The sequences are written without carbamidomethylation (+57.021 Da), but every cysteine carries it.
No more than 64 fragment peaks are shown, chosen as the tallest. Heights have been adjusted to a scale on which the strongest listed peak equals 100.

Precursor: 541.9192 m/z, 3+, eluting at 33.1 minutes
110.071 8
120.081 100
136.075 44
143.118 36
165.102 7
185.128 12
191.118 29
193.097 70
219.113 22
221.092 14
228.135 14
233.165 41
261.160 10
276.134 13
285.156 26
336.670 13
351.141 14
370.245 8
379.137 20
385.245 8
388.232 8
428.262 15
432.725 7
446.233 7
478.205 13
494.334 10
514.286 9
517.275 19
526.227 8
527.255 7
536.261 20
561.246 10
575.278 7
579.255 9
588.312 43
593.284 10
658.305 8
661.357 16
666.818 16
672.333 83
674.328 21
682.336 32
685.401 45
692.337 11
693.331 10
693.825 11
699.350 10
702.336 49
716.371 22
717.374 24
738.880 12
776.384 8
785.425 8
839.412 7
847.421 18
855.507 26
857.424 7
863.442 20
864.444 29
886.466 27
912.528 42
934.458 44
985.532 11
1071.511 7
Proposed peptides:
1. GYAFNHSADFETVR[Label:13C(6)15N(4)] (confidence 99%)
Modifications: a heavy SILAC label on R14
Precursor mass error: +0.3 ppm
Matched intensity: 37%
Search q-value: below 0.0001
Protein match: Actin-related protein 2 (ACTR2, P61160)
Position in protein: 201-214
Order not fixed by the main ion series: G1-Y2, T12-V13
Peak annotations: immonium F (120.081), a2+ (193.097), y12++ (702.336), immonium Y (136.075), y8+ (934.458), y9++ (536.261), y7+ (847.421), y11++ (666.818), y5+ (661.357), b2+ (221.092), y1+ (185.128), y12-NH3++ (693.825), y12-H2O++ (693.331), y10++ (593.284), y4+ (514.286), y6+ (776.384), y11-NH3++ (658.305), immonium H (110.071), y3+ (385.245), y9-H2O++ (527.255), y9+ (1071.511)

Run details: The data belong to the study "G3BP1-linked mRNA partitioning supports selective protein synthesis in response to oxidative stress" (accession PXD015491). Species sampled: Homo sapiens. Sample conditions: strain: PC-3; material: cells; extract: streptavidin pull-down of APEX-biotinylated proteins; silac mix: light empty-vector APEX control and heavy APEX-G3BP1. The protein sample was treated with trypsin for digestion. Which instrument and fragmentation? Orbitrap Fusion Lumos and HCD.